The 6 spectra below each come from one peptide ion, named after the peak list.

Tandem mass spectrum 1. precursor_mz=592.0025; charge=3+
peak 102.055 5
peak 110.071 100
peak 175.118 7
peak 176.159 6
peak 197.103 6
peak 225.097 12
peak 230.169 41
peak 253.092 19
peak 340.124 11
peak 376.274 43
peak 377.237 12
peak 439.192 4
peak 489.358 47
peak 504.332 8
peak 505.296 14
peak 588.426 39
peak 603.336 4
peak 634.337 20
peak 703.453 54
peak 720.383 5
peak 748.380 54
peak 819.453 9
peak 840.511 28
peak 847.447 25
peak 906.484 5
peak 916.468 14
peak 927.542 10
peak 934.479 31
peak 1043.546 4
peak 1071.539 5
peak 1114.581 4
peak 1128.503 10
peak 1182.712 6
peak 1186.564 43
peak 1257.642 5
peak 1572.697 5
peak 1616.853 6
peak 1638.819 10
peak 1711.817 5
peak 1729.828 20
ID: (+229.16)-FQENVSHDVLK(+229.16)
Chance of being right: 99%
Next best: none
Bonds covered: 10 of 10 | Organism: Nematostella vectensis | Measured neutral mass: 1772.986 Da
Ions assigned: {"102.06": "imm E", "110.07": "imm H", "197.10": "int. SH-CO", "225.10": "int. SH", "230.17": "cleaved tag", "253.09": "int. HD", "340.12": "int. SHD", "376.27": "y1", "377.24": "b1", "439.19": "int. VSHD", "489.36": "y2", "505.30": "b2", "588.43": "y3", "634.34": "b3", "703.45": "y4", "720.38": "a4", "748.38": "b4", "819.45": "a5", "840.51": "y5", "847.45": "b5", "906.48": "a6", "916.47": "b6-H2O", "927.54": "y6", "934.48": "b6", "1043.55": "a7", "1071.54": "b7", "1186.56": "b8"}

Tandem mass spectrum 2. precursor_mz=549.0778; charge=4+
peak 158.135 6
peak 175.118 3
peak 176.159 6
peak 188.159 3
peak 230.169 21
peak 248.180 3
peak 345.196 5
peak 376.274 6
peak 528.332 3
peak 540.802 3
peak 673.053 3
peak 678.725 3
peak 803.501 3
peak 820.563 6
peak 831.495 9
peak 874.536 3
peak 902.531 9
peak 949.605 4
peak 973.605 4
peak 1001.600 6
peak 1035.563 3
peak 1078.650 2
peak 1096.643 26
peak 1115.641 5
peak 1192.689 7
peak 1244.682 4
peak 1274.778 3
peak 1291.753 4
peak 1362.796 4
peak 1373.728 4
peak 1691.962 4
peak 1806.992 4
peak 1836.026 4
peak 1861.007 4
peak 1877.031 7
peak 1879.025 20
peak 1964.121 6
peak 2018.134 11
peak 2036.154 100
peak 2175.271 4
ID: (+229.16)-DK(+229.16)EAVNEESK(+229.16)K(+229.16)
Chance of being right: 99%
Next best: none
Bonds covered: 8 of 10 | Organism: Nematostella vectensis | Measured neutral mass: 2192.282 Da
Ions assigned: {"230.17": "cleaved tag", "345.20": "b1", "376.27": "y1", "803.50": "a3", "820.56": "y3", "831.50": "b3", "874.54": "a4", "902.53": "b4", "949.61": "y4", "973.61": "a5", "1001.60": "b5", "1078.65": "y5", "1115.64": "b6", "1192.69": "y6", "1244.68": "b7", "1291.75": "y7", "1362.80": "y8", "1373.73": "b8"}

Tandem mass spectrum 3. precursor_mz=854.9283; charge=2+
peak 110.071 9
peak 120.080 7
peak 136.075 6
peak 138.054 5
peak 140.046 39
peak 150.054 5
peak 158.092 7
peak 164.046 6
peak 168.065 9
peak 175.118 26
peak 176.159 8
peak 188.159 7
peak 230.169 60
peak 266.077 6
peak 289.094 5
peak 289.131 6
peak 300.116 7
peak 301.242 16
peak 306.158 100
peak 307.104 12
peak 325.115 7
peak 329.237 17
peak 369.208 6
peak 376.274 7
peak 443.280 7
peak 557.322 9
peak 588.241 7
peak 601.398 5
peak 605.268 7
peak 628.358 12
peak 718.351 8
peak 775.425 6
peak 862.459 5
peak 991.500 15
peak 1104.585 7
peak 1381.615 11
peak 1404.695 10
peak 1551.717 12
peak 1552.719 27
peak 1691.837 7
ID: (+229.16)-VNNAFSELPSDMR
Chance of being right: 99%
Next best: none
Bonds covered: 10 of 12 | Organism: Nematostella vectensis | Measured neutral mass: 1707.842 Da
Ions assigned: {"120.08": "imm F", "158.09": "y1-NH3", "175.12": "y1", "230.17": "cleaved tag", "289.13": "y2-NH3", "300.12": "int. PSD", "301.24": "a1", "306.16": "y2", "329.24": "b1", "443.28": "b2", "557.32": "b3", "588.24": "y5-NH3", "605.27": "y5", "628.36": "b4", "718.35": "y6", "775.43": "b5", "862.46": "b6", "991.50": "b7", "1104.59": "b8"}

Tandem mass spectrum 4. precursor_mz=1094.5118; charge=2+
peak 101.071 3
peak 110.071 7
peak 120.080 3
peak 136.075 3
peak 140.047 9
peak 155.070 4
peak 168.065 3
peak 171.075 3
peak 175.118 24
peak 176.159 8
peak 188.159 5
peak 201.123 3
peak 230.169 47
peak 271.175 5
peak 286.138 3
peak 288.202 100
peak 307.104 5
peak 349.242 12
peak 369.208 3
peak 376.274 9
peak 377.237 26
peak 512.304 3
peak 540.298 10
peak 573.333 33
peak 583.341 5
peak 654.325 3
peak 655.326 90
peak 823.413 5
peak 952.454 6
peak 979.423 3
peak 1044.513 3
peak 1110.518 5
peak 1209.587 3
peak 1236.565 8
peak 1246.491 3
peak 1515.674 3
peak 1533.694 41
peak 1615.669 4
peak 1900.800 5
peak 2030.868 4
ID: (+229.16)-FYDPAEGTVC(+57.02)MDGIDIR
Chance of being right: 99%
Next best: none
Bonds covered: 10 of 16 | Organism: Nematostella vectensis | Measured neutral mass: 2187.009 Da
Ions assigned: {"120.08": "imm F", "136.08": "imm Y", "175.12": "y1", "201.12": "int. TV", "230.17": "cleaved tag", "271.18": "y2-NH3", "286.14": "int. DGI", "288.20": "y2", "349.24": "a1", "377.24": "b1", "512.30": "a2", "540.30": "b2", "573.33": "y5", "655.33": "b3", "823.41": "b5", "952.45": "b6", "979.42": "y8", "1110.52": "b8", "1209.59": "b9", "1236.57": "y11", "1515.67": "y14-H2O", "1533.69": "y14", "1615.67": "b12", "1900.80": "b15"}

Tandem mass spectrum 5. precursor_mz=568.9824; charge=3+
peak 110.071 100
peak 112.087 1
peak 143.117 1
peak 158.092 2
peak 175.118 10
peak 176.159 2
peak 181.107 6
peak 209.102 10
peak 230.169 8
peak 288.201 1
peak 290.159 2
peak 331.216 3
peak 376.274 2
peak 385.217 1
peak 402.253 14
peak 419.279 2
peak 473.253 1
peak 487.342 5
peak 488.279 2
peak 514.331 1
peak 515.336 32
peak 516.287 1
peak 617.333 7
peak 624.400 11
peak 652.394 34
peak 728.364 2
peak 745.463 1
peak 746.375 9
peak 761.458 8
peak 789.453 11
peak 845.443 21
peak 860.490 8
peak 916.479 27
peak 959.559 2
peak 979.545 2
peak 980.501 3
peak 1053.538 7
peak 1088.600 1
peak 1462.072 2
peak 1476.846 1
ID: (+229.16)-TALHHAVETNNLR
Chance of being right: 99%
Next best: none
Bonds covered: 11 of 12 | Organism: Nematostella vectensis | Measured neutral mass: 1703.925 Da
Ions assigned: {"110.07": "imm H", "112.09": "imm R-NH3", "158.09": "y1-NH3", "175.12": "y1", "181.11": "int. HA-CO", "209.10": "int. HA", "230.17": "cleaved tag", "288.20": "y2", "331.22": "b1", "385.22": "y3-NH3", "402.25": "b2", "487.34": "a3", "515.34": "b3", "516.29": "y4", "617.33": "y5", "624.40": "a4", "652.39": "b4", "728.36": "y6-H2O", "746.38": "y6", "761.46": "a5", "789.45": "b5", "845.44": "y7", "860.49": "b6", "916.48": "y8", "959.56": "b7", "1053.54": "y9", "1088.60": "b8"}

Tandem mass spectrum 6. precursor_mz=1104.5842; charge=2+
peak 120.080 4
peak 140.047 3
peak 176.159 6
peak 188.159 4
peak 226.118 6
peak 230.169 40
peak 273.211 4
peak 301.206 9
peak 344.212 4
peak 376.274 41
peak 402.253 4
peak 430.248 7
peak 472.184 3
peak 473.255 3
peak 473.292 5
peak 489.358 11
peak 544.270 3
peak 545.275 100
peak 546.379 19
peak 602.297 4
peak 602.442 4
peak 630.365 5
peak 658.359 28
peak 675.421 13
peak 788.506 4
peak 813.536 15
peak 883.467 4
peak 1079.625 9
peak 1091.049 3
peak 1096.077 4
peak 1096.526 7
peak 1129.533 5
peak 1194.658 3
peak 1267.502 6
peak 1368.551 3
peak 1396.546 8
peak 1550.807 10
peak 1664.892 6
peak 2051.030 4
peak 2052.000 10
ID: (+229.16)-AEDIPQMDSGFIEGIK(+229.16)
Chance of being right: 99%
Next best: none
Bonds covered: 12 of 15 | Organism: Nematostella vectensis | Measured neutral mass: 2207.154 Da
Ions assigned: {"120.08": "imm F", "226.12": "int. PQ", "230.17": "cleaved tag", "273.21": "a1", "301.21": "b1", "376.27": "y1", "402.25": "a2", "430.25": "b2", "472.18": "int. PQMD", "489.36": "y2", "545.28": "b3", "546.38": "y3", "630.37": "a4", "658.36": "b4", "675.42": "y4", "788.51": "y5", "883.47": "b6", "1079.63": "y8", "1096.08": "parent-NH3++", "1129.53": "b8", "1194.66": "y9", "1550.81": "y12"}

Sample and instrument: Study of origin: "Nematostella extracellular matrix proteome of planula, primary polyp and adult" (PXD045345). Sampled organism(s): Nematostella vectensis. Proteolytic enzyme: trypsin. These spectra were measured on Q Exactive.